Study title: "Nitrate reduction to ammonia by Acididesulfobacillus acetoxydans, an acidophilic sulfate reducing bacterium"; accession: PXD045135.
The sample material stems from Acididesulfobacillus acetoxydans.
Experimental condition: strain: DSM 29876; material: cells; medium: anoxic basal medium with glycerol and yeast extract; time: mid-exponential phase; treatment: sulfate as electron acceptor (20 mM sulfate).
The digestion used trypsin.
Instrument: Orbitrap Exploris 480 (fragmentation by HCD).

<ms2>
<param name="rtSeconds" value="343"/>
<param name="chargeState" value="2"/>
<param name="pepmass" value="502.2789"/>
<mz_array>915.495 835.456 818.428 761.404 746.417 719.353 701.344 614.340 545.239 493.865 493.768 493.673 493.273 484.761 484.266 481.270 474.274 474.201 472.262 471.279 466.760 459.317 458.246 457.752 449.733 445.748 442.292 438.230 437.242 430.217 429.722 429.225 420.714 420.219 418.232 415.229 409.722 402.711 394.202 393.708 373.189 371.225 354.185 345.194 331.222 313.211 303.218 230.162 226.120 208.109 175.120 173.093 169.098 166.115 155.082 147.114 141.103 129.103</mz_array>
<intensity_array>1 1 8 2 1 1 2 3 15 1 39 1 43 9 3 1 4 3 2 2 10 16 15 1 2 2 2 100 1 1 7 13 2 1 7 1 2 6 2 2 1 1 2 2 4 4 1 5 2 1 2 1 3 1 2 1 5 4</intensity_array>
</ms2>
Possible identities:
  APGFGDRRK: very strong
Elemental formula: C43H70N16O12 | Explained intensity: 55% | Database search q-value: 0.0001 | Measured neutral mass: 1002.543 Da | Order not fixed by the main ion series: G5-D6
Ions assigned: 129.103 y1-H2O, 141.103 a2, 147.114 y1, 155.082 int PG, 169.098 b2, 208.109 b3-H2O, 226.120 b3, 303.218 y2, 313.211 int RR, 345.194 a4, 373.189 b4, 409.722 y7-NH3++, 418.232 y7++, 420.219 b8-H2O++, 420.714 b8-NH3++, 429.225 b8++, 442.292 y3-NH3, 457.752 y8-H2O++, 458.246 y8-NH3++, 459.317 y3, 466.760 y8++, 474.201 int PGFGD, 493.273 parent-H2O++, 493.768 parent-NH3++, 545.239 b6, 614.340 y5-NH3, 701.344 b7, 761.404 y6-NH3, 818.428 y7-NH3, 835.456 y7